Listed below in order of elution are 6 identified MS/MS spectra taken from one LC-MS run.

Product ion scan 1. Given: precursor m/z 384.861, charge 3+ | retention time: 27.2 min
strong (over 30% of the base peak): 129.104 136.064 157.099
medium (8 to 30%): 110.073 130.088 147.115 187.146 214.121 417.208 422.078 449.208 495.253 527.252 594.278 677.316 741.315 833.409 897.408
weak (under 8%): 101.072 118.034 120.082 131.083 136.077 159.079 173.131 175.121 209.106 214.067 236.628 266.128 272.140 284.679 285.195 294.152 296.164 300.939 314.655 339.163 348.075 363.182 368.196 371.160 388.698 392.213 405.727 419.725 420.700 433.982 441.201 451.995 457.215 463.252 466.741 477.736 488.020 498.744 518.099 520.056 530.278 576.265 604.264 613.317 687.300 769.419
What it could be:
#1 VGVGVM(+15.99)HYM(+15.99)K | 0.99
Assigned peaks: 147.115 y1; 294.152 y2; 457.215 y3; 594.278 y4; 741.315 y5; 371.160 y5(2+); 420.700 y6(2+); 897.408 y7; 449.208 y7(2+); 498.744 y8(2+); 527.252 y9(2+); 157.099 b2; 130.088 y1-NH3; 530.278 y4-CH4SO; 576.265 y4-H2O; 677.316 y5-CH4SO; 339.163 y5-CH4SO(2+); 388.698 y6-CH4SO(2+); 833.409 y7-CH4SO; 417.208 y7-CH4SO(2+); 466.741 y8-CH4SO(2+); 495.253 y9-CH4SO(2+); 129.104 a2; 214.121 internal-GVG; 110.073 immonium H; 136.077 immonium Y

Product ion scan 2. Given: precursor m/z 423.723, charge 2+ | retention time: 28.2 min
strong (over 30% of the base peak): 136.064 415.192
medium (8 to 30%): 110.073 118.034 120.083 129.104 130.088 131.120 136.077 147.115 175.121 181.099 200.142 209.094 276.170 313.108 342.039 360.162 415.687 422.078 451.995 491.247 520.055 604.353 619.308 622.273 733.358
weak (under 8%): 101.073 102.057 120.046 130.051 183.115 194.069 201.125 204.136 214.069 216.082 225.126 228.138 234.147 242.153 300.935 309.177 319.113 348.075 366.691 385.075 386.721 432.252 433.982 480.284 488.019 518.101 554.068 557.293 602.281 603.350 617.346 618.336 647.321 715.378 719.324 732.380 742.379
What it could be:
#1 NIQMGAGR | 0.90
Assigned peaks: 175.121 y1; 491.247 y5; 619.308 y6; 228.138 b2; 602.281 y6-NH3; 200.142 a2; 101.073 immonium Q

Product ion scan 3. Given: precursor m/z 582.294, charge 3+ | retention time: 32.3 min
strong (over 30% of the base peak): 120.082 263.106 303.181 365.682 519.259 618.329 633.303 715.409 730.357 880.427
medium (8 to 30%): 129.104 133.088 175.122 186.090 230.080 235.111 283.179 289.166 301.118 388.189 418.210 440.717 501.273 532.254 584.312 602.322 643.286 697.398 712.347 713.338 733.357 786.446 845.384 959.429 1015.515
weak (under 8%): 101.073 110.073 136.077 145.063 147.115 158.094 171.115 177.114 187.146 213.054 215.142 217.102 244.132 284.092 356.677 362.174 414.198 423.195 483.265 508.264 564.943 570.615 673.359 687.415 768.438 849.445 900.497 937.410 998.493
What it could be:
#1 SGDKITIANDPTNENR | 0.99
Assigned peaks: 175.122 y1; 289.166 y2; 418.210 y3; 532.254 y4; 633.303 y5; 730.357 y6; 365.682 y6(2+); 845.384 y7; 423.195 y7(2+); 959.429 y8; 145.063 b2; 388.189 b4; 501.273 b5; 602.322 b6; 715.409 b7; 786.446 b8; 900.497 b9; 1015.515 b10; 508.264 b10(2+); 158.094 y1-NH3; 712.347 y6-H2O; 356.677 y6-H2O(2+); 483.265 b5-H2O; 584.312 b6-H2O; 697.398 b7-H2O; 768.438 b8-H2O; 998.493 b10-NH3; 687.415 a7; 186.090 internal-AN; 187.146 internal-IT-CO; 215.142 internal-IT; 230.080 internal-ND; 244.132 internal-DK; 301.118 internal-AND

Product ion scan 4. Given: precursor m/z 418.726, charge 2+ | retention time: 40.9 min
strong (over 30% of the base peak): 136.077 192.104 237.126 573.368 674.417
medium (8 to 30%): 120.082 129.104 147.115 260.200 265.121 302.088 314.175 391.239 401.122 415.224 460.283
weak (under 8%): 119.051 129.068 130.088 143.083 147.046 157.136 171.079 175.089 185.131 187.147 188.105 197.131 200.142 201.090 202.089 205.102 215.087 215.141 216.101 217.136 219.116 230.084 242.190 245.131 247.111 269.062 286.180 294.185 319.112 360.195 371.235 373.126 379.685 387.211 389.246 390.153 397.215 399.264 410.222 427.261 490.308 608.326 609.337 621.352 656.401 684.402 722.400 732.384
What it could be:
#1 NTMVPFK | 0.90
Assigned peaks: 147.115 y1; 294.185 y2; 391.239 y3; 490.308 y4; 621.352 y5; 722.400 y6; 216.101 b2; 129.104 y1-H2O; 130.088 y1-NH3; 188.105 a2; 120.082 immonium F

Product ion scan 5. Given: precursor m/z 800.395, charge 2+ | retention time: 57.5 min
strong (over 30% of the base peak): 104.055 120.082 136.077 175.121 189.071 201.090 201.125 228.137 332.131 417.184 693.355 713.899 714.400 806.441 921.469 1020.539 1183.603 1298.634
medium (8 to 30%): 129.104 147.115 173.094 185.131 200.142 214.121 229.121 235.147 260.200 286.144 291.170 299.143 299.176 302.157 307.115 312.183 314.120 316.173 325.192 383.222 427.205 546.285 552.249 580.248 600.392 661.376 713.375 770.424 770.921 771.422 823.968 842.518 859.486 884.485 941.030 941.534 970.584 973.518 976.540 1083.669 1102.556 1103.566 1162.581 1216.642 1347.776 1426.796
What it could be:
#1 MGLDYVDIFYAHR | 0.99
Assigned peaks: 175.121 y1; 312.183 y2; 383.222 y3; 546.285 y4; 693.355 y5; 806.441 y6; 921.469 y7; 1020.539 y8; 1183.603 y9; 1298.634 y10; 189.071 b2; 302.157 b3; 417.184 b4; 580.248 b5; 286.144 internal-GLD; 104.055 immonium M; 120.082 immonium F; 136.077 immonium Y
Probably mixed in: EVYYEANAITYLQELPSIKR, 3+, precursor 800.76. Ions: 229.121 b2; 600.392 y5; 842.518 y7; 970.584 y8; 1083.669 y9; 1347.776 y11

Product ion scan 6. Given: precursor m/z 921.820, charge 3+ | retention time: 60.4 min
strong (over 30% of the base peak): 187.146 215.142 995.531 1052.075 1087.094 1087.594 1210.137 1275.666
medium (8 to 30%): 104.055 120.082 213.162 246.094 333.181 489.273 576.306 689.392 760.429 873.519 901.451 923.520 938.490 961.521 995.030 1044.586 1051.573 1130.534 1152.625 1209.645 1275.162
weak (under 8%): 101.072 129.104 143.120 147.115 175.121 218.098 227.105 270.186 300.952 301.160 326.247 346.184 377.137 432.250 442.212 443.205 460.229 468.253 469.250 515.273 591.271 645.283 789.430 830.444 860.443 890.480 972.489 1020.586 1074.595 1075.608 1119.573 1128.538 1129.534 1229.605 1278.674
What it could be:
#1 TLMNMAILRPQTDEEFLAISGVGEK | 0.99
Assigned peaks: 147.115 y1; 333.181 y3; 432.250 y4; 489.273 y5; 576.306 y6; 689.392 y7; 760.429 y8; 873.519 y9; 1020.586 y10; 1278.674 y12; 860.443 y16(2+); 938.490 y17(2+); 995.030 y18(2+); 1051.573 y19(2+); 1087.094 y20(2+); 1152.625 y21(2+); 1209.645 y22(2+); 1275.162 y23(2+); 215.142 b2; 346.184 b3; 460.229 b4; 591.271 b5; 1044.586 b9; 129.104 y1-H2O; 443.205 b4-NH3; 645.283 b6-NH3; 187.146 a2; 218.098 internal-MN-CO; 246.094 internal-MN; 377.137 internal-MNM; 101.072 immonium Q; 104.055 immonium M; 120.082 immonium F; 995.531 y18(2+)+i; 1052.075 y19(2+)+i; 1087.594 y20(2+)+i; 1210.137 y22(2+)+i; 1275.666 y23(2+)+i

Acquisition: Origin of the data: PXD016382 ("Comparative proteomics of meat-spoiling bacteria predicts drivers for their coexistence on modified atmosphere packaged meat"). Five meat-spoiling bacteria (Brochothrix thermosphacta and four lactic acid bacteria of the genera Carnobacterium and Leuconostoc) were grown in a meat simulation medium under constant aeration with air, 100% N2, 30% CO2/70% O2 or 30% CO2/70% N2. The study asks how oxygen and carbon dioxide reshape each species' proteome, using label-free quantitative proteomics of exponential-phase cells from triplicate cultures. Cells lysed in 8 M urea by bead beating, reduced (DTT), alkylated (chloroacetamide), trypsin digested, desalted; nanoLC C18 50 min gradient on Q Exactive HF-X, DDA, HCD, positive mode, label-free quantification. Sample details: material: bacterial cells; medium: meat simulation medium; time: exponential growth phase. Digest: trypsin. For these measurements the instrument was Q Exactive HF-X and fragmentation was done by HCD.